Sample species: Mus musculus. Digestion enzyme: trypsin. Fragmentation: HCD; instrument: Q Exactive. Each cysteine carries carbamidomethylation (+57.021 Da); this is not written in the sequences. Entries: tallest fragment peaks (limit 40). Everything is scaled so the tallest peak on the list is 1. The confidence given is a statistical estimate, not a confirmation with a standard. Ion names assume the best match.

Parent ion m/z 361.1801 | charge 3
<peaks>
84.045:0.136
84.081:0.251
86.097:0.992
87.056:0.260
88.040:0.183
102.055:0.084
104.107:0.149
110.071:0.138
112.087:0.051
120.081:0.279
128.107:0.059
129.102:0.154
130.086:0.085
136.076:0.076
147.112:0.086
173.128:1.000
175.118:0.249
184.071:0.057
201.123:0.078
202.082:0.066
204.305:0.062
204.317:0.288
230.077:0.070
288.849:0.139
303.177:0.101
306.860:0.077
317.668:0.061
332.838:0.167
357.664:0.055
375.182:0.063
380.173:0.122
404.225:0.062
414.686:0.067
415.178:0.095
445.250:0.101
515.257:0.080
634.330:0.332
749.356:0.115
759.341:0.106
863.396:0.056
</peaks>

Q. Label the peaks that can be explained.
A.
- 84.05: Imm-Q-NH3
- 86.10: Imm-L/I
- 87.06: Imm-N
- 88.04: Imm-D
- 112.09: Imm-R-NH3
- 120.08: Imm-F
- 173.13: a(2)
- 175.12: y(1)
- 201.12: b(2)
- 202.08: internal-ND-CO
- 230.08: internal-ND
- 303.18: y(2)
- 317.67: y(5)-H2O^2
- 375.18: y(6)-H2O^2
- 404.23: y(3)
- 634.33: y(5)-H2O
- 749.36: y(6)-H2O
- 863.40: y(7)-H2O

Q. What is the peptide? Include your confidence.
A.
1) SLNDFTTQR - very likely

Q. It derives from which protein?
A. Myosin-6 (Myh6, Q02566), residues 1271 to 1279.

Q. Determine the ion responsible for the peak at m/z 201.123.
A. Ion b(2) is the peak at m/z 201.123: the first 2 residues (SL), charge 1+.

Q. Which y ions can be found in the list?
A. y1, y2 and y3.